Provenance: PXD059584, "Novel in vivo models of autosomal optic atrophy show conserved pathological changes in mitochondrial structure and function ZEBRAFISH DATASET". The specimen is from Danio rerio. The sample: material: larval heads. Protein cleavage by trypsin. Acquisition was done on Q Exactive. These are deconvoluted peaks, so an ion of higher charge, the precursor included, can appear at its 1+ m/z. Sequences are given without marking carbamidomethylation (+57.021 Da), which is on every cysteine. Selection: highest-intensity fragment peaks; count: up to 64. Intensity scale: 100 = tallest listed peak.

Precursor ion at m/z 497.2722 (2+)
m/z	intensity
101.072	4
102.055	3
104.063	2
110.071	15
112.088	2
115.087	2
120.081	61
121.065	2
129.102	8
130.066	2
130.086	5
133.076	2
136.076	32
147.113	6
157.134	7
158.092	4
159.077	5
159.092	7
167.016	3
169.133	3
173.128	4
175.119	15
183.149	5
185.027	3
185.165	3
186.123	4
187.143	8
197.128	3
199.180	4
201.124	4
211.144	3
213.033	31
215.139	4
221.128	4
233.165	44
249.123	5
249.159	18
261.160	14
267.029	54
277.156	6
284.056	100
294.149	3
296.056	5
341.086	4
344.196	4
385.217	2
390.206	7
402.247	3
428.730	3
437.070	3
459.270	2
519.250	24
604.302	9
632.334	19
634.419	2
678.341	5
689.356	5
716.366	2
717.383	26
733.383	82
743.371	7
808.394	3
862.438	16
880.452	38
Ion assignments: 175.12 y1 +R, 390.21 y3 +NT, 519.25 y4 +E, 632.33 y5 +I, 733.38 y6 +T, 880.45 y7 +F, 261.16 b2 +IF, 158.09 y1-NH3, 862.44 y7-H2O, 344.20 b3-H2O, 233.17 a2, 187.14 int. TI-CO, 197.13 int. TI-H2O, 215.14 int. TI, 221.13 int. FT-CO, 249.12 int. FT, 102.06 imm. E, 112.09 imm. R-NH3, 120.08 imm. F
Candidate: IFTIENTR (prob. 0.99)
Molecular formula: C44H72N12O14
Calculated monoisotopic mass: 992.5291 Da
Mass error: +0.8 ppm
Bond coverage: 6 of 7
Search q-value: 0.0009
Species: Danio rerio
Measured neutral mass: 992.530 Da
Order not fixed by the main ion series: N6-T7